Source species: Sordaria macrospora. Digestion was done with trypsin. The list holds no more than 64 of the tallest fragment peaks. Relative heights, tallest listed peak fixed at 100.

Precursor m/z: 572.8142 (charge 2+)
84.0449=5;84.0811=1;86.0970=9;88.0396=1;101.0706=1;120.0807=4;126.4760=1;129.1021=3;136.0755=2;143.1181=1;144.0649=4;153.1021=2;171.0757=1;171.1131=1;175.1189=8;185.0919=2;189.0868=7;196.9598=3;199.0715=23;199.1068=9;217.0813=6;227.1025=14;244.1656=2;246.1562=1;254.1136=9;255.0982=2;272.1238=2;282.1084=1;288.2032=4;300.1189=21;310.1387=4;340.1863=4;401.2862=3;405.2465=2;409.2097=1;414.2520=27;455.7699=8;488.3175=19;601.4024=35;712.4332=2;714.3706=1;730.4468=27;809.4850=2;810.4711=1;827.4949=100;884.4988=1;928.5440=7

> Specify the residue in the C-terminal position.
The residue is arginine (R).

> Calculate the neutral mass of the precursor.
1143.614 Da, from (m/z − 1.00728) × 2.

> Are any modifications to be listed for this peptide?
No modifications to list.

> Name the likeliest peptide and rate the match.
{"DTTPELSILR": "99%"}

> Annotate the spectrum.
- 827.4949: y7
- 601.4024: y5
- 730.4468: y6
- 414.2520: y7 2+
- 199.0715: b2-H2O
- 300.1189: b3-H2O
- 488.3175: y4
- 227.1025: int(PE)
- 199.1068: int(TP)
- 86.0970: imm. L/I
- 175.1189: y1
- 455.7699: y8-H2O 2+
- 928.5440: y8
- 189.0868: a2
- 217.0813: b2
- 84.0449: imm. E-H2O
- 340.1863: int(PEL)
- 288.2032: y2
- 401.2862: y3
- 809.4850: y7-H2O
- 712.4332: y6-H2O
- 405.2465: y7-H2O 2+
- 810.4711: y7-NH3
- 171.1131: int(TP-CO)
- 88.0396: a1

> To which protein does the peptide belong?
glucokinase (SMACR_01265, A0A8S8ZXR2), residues 569 to 578.

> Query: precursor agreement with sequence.
The error is +0.3 ppm relative to the theoretical m/z of 572.8141.

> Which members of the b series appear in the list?
b2.

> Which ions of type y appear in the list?
y1, y2, y3, y4, y5, y6, y7 and y8.